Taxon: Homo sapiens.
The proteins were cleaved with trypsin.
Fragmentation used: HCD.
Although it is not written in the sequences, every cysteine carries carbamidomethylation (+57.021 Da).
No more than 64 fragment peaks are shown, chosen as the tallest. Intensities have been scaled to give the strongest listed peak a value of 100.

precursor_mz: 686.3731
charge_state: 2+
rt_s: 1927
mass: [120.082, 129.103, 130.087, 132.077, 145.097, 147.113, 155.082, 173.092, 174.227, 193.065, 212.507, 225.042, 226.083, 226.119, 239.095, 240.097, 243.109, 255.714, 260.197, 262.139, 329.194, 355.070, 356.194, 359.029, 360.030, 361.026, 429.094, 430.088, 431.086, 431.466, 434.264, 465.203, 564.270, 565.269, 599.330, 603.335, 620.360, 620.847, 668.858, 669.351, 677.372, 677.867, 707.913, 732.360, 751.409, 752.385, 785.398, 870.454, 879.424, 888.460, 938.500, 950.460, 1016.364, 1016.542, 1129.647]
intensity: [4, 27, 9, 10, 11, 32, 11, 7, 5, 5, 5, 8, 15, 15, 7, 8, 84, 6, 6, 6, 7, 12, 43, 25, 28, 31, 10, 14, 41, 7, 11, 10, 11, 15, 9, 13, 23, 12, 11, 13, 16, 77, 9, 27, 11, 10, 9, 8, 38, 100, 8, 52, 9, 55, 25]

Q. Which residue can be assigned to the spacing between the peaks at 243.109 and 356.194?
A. The spacing comes out at 113.085. That corresponds to leucine or isoleucine (L/I), residue mass 113.084.

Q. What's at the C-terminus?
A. Lysine [K].

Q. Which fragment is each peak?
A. y1 (147.113) | y2 (260.197) | y4 (434.264) | y6 (620.360) | y7 (751.409) | y8 (888.460) | y9 (1016.542) | y10 (1129.647) | b2 (243.109) | b3 (356.194) | b6 (752.385) | b8 (938.500) | y1-H2O (129.103) | y1-NH3 (130.087) | y8-H2O (870.454) | y11-NH3 2+ (620.847) | b2-NH3 (226.083) | b5-H2O (603.335) | precursor-H2O 2+ (677.372) | precursor-NH3 2+ (677.867)

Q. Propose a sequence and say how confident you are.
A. NQLKHMSVSSIK, probability 0.99